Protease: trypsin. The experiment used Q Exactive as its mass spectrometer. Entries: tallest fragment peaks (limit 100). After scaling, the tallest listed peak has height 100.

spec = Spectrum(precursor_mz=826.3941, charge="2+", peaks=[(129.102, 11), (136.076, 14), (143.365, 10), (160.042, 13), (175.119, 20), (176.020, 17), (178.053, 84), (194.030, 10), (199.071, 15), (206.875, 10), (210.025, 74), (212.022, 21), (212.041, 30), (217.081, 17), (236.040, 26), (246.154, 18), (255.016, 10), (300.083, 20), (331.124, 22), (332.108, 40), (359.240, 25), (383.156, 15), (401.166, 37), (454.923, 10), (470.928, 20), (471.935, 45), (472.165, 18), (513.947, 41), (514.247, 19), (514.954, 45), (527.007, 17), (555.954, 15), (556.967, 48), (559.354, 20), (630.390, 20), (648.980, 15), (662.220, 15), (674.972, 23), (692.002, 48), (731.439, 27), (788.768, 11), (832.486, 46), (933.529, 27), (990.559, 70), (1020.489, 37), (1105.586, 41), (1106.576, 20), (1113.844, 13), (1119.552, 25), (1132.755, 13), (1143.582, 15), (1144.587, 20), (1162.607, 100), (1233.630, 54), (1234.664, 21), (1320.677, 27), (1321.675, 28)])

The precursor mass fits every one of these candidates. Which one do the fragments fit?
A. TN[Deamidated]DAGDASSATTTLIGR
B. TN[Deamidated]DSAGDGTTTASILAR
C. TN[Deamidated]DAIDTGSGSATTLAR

Choose B, TN[Deamidated]DSAGDGTTTASILAR.

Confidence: confident, 98%
Identified fragments:
1162.607 y(12)
990.559 y(10)
1233.630 y(13)
832.486 y(8)
1105.586 y(11)
332.108 b(3)
1321.675 y(14) 13C
1320.677 y(14)
731.439 y(7)
933.529 y(9)
359.240 y(3)
331.124 internal DSAG
175.119 y(1)
1144.587 y(12)-H2O
630.390 y(6)
559.354 y(5)
246.154 y(2)
472.165 b(5)-H2O
217.081 b(2)
662.220 b(7)
199.071 b(2)-H2O